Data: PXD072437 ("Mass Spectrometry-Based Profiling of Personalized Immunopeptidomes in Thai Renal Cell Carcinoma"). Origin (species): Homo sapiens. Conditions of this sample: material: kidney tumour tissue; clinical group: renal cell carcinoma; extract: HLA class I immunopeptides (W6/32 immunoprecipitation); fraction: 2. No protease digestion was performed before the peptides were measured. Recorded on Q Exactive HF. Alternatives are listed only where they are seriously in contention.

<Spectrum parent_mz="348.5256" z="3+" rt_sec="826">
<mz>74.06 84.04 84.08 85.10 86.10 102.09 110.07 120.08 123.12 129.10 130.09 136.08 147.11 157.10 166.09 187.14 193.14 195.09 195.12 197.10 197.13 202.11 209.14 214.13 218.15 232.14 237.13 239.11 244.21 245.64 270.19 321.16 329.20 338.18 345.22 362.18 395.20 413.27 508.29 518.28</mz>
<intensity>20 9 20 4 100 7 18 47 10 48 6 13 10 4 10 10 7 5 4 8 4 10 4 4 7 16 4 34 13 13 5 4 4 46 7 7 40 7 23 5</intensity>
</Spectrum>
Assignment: THVPTLGRY
Est. probability: 95%
Not ruled out: -
Chemical formula: C47H74N14O13; Monoisotopic mass: 1042.5560 Da; Matched intensity: 52%; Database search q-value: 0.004; Organism: Homo sapiens; Precursor neutral mass: 1042.555 Da; Order not fixed by the main ion series: T1-H2, P4-T5, G7-Y9
Annotated peaks: 395.20 [y3], 508.29 [y4], 239.11 [b2], 338.18 [b3], 321.16 [y2-NH3], 518.28 [b5-H2O], 74.06 [a1], 197.13 [VP internal], 209.14 [HV-CO internal], 214.13 [GR internal], 237.13 [HV internal], 86.10 [Imm-L/I], 110.07 [Imm-H], 136.08 [Imm-Y]